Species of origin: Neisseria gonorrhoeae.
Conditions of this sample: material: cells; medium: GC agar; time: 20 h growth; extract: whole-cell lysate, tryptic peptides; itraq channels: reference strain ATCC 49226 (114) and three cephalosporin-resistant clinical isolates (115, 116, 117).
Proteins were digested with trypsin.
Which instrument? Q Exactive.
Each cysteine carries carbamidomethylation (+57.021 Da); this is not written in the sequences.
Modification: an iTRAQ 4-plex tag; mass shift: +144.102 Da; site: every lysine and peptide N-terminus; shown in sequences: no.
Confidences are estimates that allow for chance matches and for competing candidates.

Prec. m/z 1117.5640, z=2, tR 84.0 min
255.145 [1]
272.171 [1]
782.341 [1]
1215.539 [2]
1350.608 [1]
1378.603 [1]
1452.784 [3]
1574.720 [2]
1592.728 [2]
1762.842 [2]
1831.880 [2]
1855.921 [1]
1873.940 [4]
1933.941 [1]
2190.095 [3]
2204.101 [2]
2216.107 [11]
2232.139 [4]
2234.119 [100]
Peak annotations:
y2-NH3 255.145
y2 272.171
b6 782.341
b10 1215.539
a11 1350.608
b11 1378.603
y13 1452.784
b13-H2O 1574.720
b13 1592.728
b15 1762.842
y17-H2O 1855.921
y17 1873.940
prec 2234.119
Assignment: SEQAAEGVYNYITVASLPR + a sodium ion in place of a proton (+21.982 Da) (site open) - weak
Precursor neutral mass: 2233.113 Da